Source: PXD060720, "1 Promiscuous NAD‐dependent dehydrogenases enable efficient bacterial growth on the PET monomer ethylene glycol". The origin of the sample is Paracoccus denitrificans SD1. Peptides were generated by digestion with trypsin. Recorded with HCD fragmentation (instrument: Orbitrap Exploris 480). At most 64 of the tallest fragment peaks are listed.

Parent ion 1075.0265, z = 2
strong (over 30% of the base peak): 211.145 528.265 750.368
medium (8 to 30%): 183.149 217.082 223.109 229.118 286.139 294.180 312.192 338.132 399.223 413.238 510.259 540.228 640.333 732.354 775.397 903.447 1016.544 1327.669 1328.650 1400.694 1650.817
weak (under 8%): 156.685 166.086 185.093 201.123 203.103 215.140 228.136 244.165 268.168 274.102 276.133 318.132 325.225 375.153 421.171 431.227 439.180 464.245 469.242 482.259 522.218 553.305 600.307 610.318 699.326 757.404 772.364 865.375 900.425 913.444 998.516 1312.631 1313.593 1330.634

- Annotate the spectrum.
  y1 = 166.086, int(PL-CO) = 183.149, int(TT-H2O) = 185.093, a2 = 201.123, int(TT) = 203.103, int(PL) = 211.145, int(LT) = 215.140, int(TD) = 217.082, y2 = 223.109, b2 = 229.118, int(TDG) = 274.102, int(QF) = 276.133, b3 = 286.139, int(PLT-H2O) = 294.180, int(PLT) = 312.192, int(TTD) = 318.132, y3 = 338.132, int(TTDG) = 375.153, b4 = 399.223, int(PLTT) = 413.238, y4-H2O = 421.171, int(GYPL) = 431.227, y4 = 439.180, b5-H2O = 482.259, y5-H2O = 522.218, int(PLTTD) = 528.265, y5 = 540.228, b6-H2O = 610.318, y7-H2O = 732.354, y7 = 750.368, b7 = 775.397, b8 = 903.447, y8 = 913.444, b9-H2O = 998.516, b9 = 1016.544

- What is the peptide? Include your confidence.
  DLGLTQFQLYGYPLTTDGF
Confidence: 0.99
Close rivals: none in contention